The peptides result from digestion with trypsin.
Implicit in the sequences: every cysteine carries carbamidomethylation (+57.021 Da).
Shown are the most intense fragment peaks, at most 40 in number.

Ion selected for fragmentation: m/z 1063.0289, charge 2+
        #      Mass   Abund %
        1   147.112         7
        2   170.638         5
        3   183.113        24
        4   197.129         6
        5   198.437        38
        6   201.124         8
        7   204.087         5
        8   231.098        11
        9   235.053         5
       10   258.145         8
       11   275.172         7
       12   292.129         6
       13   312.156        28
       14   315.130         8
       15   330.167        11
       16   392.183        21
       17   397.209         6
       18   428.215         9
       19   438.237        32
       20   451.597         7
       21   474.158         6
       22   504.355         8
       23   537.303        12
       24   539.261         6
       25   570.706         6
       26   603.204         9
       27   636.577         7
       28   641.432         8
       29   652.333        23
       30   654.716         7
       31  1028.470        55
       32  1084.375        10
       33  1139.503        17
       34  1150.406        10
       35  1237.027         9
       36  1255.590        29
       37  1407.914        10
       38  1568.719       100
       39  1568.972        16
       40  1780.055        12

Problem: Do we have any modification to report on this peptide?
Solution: No, none to report.

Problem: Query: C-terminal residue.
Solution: K, that is, lysine.

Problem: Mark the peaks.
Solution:
| m/z | ion |
|---|---|
| 147.112 | y1 |
| 183.113 | b2-H2O |
| 201.124 | b2 |
| 231.098 | int TE |
| 258.145 | y2-NH3 |
| 275.172 | y2 |
| 292.129 | int YQ |
| 312.156 | b3-H2O |
| 315.130 | int ADQ |
| 330.167 | b3 |
| 428.215 | int LADQ |
| 438.237 | y3 |
| 537.303 | y4 |
| 652.333 | y5 |
| 1028.470 | y9 |
| 1139.503 | y10-NH3 |
| 1255.590 | y11 |

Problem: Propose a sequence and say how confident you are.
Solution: VTELADQLVQGGDFDVYQK
Estimated confidence: 0.99

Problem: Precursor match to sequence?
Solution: The m/z calculates to 1063.0260, so the error is +2.7 ppm.

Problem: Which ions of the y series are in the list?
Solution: y1, y2, y3, y4, y5, y9 and y11.